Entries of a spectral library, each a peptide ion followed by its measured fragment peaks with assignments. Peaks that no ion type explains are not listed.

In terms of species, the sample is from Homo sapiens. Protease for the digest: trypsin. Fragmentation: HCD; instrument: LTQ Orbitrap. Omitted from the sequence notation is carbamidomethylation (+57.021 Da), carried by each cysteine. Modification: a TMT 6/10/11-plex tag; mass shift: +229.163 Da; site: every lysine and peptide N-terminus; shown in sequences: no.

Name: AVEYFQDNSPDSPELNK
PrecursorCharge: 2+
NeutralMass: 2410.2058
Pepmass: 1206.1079
mz_values: [529.316,916.529,376.274,230.170,829.494,692.377,1128.614,490.318,839.454,603.402,933.438,102.055,136.074,120.080]
intensity_values: [100,85,50,49,44,39,38,34,33,32,31,29,23,22]
ion: ["b3","y6","y1","intact tag","y5","b4","y8","y2","b5","y3","y14-NH3++","immonium E","immonium Y","immonium F"]
Assignment confidence: 99%

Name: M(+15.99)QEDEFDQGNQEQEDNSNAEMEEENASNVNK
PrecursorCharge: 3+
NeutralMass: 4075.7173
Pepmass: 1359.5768
mz_values: [490.318,790.460,376.275,703.427,975.543,1140.468,230.170,861.498,589.386,1104.580,878.370,1076.467,749.330,685.335,1233.624,1204.525,1268.524,1362.666,1025.444,814.378,961.443,1345.649,997.446,634.307,570.306,1087.565,377.204,1493.709,1216.599,1261.543,240.097,844.472,772.445,1439.580,505.263,1375.596,1086.566,258.108]
intensity_values: [100,70,54,44,41,38,38,37,35,29,28,28,27,25,25,20,19,18,15,14,13,12,11,11,10,10,5,5,5,5,5,5,4,4,4,4,4,4]
ion: ["y2","y5","y1","y4","y7","b7","intact tag","y6","y3","y8","b5","b7-CH4SO","b4","b4-CH4SO","y9","b8-CH4SO","b8","y10","b6","b5-CH4SO","b6-CH4SO","y10-NH3","a6","b3","b3-CH4SO","y8-NH3","b1","y11","y9-NH3","b9-CH4SO","internal QE-H2O","y6-NH3","y5-H2O","b10","b2","b10-CH4SO","y8-H2O","internal QE"]
Assignment confidence: 99%

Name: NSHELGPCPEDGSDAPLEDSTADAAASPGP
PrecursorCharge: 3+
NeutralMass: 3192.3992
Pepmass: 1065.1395
mz_values: [270.144,173.092,898.387,697.346,169.097,810.429,230.170,116.070,357.175,155.081,867.450,862.872,568.301,1124.534,141.102,455.213,340.186,562.768,185.091,1312.560,344.213,889.381,1350.630,733.329,211.144,601.207,1096.540,1303.560,242.113]
intensity_values: [100,62,33,32,31,29,29,27,26,25,21,18,16,14,13,13,8,5,5,5,5,4,4,4,4,4,4,4,4]
ion: ["y3","y2","b15++","b4","internal AP","b5","intact tag","y1","y4","y2-H2O","b6","b14++","b3","b8","internal AP-CO","internal PLED","internal PLE","b8++","internal SP","b23++","b1","b15-H2O++","b10","b11++","internal PL","internal PEDGSD","a8","b23-H2O++","internal SPG"]
Assignment confidence: 99%

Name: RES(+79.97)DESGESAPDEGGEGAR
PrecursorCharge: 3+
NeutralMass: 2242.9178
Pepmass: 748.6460
mz_values: [887.384,675.304,350.185,715.986,444.195,594.770,634.752,790.331,551.253,546.262,1045.453,600.241,630.289,292.671,303.177,958.420,399.173,414.706,463.693,670.270,175.119,736.326,498.206,643.758,486.733,230.170,1231.520,213.086,507.208,591.237,699.358,657.295,1318.544,458.222]
intensity_values: [100,47,44,41,36,29,26,26,25,24,22,19,18,17,15,15,14,13,12,12,11,9,9,9,8,8,8,8,7,7,7,6,6,6]
ion: ["y9","y7","b4-H3PO4++","precursor-H3PO4+++","y9++","b9-H3PO4++","b9-H2O++","y8","b8-H3PO4++","y6","y11","b8++","b10-H3PO4++","b3-H3PO4++","y3","y10","b4++","b5-H3PO4++","b5++","b10-H2O++","y1","b12-H3PO4++","b6-H2O++","b9++","b7-H3PO4++","intact tag","y13","internal PD","b6++","b8-H2O++","b4-H3PO4","y7-H2O","y14","b6-H3PO4++"]
Assignment confidence: 99%

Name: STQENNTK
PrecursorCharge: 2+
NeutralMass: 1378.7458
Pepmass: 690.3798
mz_values: [681.869,230.170,681.374,675.350,376.275,705.409,317.202,546.308,1063.557,477.322,834.452,418.250,903.436,789.393,591.365,962.510,1004.483,647.355,289.207,518.313,390.255,945.488,688.384,976.488,528.297,574.340]
intensity_values: [100,96,49,36,36,35,32,27,25,24,23,23,22,20,19,15,15,11,11,9,7,6,6,4,4,4]
ion: ["precursor-NH3++","intact tag","precursor-H2O++","b4","y1","y4","b1","b3","y7","y2","y5","b2","b6","b5","y3","y6","b7","a4","a1","a3","a2","y6-NH3","y4-NH3","a7","b3-H2O","y3-NH3"]
Assignment confidence: 99%